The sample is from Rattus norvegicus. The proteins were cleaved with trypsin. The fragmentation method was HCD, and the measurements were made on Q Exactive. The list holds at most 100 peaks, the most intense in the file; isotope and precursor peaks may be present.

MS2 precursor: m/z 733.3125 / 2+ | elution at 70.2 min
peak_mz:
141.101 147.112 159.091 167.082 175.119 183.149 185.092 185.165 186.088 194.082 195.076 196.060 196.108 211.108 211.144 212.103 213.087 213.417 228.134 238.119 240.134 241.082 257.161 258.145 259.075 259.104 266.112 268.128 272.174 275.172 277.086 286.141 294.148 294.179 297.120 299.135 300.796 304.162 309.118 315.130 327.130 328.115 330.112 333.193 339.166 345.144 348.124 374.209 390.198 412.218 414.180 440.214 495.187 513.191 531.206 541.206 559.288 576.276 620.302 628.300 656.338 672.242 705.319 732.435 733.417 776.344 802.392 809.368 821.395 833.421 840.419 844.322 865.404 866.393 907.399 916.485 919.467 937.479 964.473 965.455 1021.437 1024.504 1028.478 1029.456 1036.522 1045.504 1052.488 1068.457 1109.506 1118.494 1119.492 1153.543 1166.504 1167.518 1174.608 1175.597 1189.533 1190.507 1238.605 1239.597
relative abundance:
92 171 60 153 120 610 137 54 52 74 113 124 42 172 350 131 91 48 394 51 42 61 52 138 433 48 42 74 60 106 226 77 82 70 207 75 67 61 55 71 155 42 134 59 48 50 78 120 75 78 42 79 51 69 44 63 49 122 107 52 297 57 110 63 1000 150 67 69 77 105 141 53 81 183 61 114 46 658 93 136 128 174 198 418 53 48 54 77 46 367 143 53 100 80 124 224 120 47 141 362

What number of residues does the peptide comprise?
12 residues.

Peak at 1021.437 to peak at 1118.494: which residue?
The observed gap, 97.057, agrees with the residue mass of proline (P), 97.053.

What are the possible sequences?
EM(+15.99)APNMAEWDQK
Estimated confidence: fairly high, 90%

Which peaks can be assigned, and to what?
147.112,y1
159.091,immonium W
213.087,b2-CH4SO
257.161,y2-H2O
258.145,y2-NH3
259.075,b2-H2O
275.172,y2
277.086,b2
330.112,b3-H2O
348.124,b3
390.198,y3
414.180,internal APNM
541.206,b5-H2O
576.276,y4
672.242,b6-H2O
705.319,y5
907.399,y7
1021.437,y8
1118.494,y9
1119.492,y9 13C
1189.533,y10

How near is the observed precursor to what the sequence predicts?
From the calculated m/z, 733.3080, an error of +6.2 ppm follows.

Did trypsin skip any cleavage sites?
Count: 0.

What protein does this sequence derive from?
Isobutyryl-CoA dehydrogenase, mitochondrial (Acad8, A0A8I5ZQL5), residues 57 to 68; it is shared, with other genes numbering 1.